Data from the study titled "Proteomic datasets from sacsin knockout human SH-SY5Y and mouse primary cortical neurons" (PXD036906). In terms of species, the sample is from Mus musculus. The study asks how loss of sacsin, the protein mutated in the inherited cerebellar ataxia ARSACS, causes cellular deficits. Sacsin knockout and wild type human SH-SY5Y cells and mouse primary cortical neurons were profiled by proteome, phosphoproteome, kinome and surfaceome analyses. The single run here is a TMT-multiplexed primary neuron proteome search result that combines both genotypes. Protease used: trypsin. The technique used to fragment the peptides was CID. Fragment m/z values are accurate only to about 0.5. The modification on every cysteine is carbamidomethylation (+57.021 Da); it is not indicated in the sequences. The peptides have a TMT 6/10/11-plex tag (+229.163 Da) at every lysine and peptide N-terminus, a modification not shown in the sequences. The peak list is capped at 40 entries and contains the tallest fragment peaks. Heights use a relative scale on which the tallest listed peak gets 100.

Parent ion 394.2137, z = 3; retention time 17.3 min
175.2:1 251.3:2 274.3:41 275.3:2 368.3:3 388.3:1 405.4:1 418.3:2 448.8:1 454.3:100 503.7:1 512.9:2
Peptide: RDYQDVR, probability 0.95
Precursor error: -0.6 ppm
Matched intensity: 90%
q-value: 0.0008
Taxon: Mus musculus
Neutral mass: 1179.619 Da
Ion assignments:
  274.3 y2+ +VR
  251.3 b2++ +RD
  454.3 b5++ +YQD